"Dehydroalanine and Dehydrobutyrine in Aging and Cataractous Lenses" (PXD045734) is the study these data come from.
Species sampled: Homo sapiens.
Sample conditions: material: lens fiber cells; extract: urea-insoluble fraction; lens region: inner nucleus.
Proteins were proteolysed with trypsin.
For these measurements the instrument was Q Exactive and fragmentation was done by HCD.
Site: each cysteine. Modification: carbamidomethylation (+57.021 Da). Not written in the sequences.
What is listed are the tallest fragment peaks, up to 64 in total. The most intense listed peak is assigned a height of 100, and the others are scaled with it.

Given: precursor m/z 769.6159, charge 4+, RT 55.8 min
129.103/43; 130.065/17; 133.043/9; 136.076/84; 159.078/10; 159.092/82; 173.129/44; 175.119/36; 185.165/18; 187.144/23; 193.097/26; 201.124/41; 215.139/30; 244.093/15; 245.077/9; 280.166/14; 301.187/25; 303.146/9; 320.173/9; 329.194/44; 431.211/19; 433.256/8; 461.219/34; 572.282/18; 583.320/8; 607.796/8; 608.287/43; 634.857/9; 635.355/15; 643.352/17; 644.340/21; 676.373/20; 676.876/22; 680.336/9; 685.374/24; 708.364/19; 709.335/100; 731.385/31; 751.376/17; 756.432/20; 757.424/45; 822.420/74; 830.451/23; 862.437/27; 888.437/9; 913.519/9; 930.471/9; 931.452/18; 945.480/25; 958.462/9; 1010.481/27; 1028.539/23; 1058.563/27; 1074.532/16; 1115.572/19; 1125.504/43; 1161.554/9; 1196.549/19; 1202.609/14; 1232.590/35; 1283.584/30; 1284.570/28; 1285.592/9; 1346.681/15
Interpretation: YRLPSNVDQ[Deamidated]SALSCSLSADGMLTFCGPK (secure)
Calculated mass: 3074.4147 Da | Matched intensity: 55% | Bond coverage: 17 of 27 | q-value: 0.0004 | Organism: Homo sapiens | Order not shown by the fragments: Y1-R2, P4-N6, L12-L16, G20-M21, G26-K28
Ions assigned:
- y3, 301.19
- y4, 461.22
- y5, 608.29
- y6, 709.34
- y7, 822.42
- y9, 1010.48
- y10, 1125.50
- y11, 1196.55
- y12, 1283.58
- b2, 320.17
- b3, 433.26
- b6, 731.39
- b7, 830.45
- b8, 945.48
- b9, 1074.53
- b10, 1161.55
- b11, 1232.59
- y1-H2O, 129.10
- b2-NH3, 303.15
- b10-H2O++, 572.28
- b11-H2O++, 607.80
- SA internal, 159.08
- LS-CO internal, 173.13
- LT-CO internal, 187.14
- LS internal, 201.12
- LT internal, 215.14
- ADG internal, 244.09
- DQ[Deamidated] internal, 245.08
- imm. C(cam), 133.04
- imm. Y, 136.08